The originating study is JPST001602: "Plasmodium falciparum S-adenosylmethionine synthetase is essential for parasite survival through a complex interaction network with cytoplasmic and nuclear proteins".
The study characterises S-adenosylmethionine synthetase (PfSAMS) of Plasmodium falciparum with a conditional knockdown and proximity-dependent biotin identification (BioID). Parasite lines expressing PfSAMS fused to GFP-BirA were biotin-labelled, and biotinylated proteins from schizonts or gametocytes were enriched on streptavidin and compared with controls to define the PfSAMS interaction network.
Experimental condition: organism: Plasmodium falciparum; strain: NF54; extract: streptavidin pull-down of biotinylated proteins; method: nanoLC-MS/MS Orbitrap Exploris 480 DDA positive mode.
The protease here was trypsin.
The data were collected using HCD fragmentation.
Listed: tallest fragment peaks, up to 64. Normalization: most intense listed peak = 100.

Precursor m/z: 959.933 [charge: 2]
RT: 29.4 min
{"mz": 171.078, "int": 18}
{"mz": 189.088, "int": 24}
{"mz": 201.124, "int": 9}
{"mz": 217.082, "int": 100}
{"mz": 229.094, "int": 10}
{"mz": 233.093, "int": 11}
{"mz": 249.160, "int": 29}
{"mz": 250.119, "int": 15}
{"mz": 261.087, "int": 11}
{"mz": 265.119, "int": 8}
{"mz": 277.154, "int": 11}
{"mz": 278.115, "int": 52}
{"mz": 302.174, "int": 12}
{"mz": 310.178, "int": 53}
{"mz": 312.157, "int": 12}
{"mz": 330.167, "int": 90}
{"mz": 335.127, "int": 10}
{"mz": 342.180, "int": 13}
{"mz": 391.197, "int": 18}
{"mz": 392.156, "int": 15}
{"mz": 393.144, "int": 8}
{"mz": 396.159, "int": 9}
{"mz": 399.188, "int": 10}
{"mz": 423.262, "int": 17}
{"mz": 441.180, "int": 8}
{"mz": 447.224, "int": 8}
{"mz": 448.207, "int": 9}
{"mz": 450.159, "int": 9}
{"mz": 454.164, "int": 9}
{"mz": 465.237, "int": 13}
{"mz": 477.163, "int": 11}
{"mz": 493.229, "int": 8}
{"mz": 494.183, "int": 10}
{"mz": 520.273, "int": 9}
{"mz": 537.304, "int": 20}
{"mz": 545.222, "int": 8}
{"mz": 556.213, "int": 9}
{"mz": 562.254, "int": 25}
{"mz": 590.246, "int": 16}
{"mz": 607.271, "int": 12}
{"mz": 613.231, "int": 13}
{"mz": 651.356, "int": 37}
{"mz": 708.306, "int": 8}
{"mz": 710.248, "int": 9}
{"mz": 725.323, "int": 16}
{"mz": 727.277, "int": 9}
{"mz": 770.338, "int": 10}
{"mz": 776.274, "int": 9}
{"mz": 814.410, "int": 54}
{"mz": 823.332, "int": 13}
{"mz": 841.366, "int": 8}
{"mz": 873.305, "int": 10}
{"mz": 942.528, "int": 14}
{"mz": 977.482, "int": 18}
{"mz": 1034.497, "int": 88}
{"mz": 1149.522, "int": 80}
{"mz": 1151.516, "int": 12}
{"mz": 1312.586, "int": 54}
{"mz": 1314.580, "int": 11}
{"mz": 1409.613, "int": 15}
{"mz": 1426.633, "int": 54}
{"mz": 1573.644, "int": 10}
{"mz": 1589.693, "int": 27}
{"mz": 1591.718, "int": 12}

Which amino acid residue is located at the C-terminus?
Residue: lysine (K).

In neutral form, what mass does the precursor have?
1917.851 Da, calculated as (m/z − 1.00728) × 2.

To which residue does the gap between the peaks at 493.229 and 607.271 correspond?
The spacing of 114.042 matches asparagine (N), whose residue mass is 114.043.

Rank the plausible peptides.
TDIYNYDGYYNNIYK
Probability correct: 99%
Could also be: n/a

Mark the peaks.
189.088 is a2, 217.082 is b2, 229.094 is internal NN, 249.160 is internal IY-CO, 250.119 is internal YN-CO, 277.154 is internal IY, 278.115 is internal YN, 302.174 is a3, 310.178 is y2, 312.157 is b3-H2O, 330.167 is b3, 342.180 is internal NNI, 391.197 is internal IYN, 392.156 is internal YNN, 393.144 is internal NYD, 423.262 is y3, 441.180 is internal YNY, 450.159 is internal NYDG, 465.237 is a4, 493.229 is b4, 520.273 is y4-NH3, 537.304 is y4, 590.246 is b5-NH3, 607.271 is b5, 770.338 is b6, 814.410 is y6, 977.482 is y7, 1034.497 is y8, 1149.522 is y9, 1312.586 is y10, 1409.613 is y11-NH3, 1426.633 is y11, 1589.693 is y12

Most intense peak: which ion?
m/z 217.082 represents b2, namely the first 2 residues (TD), charge 1+.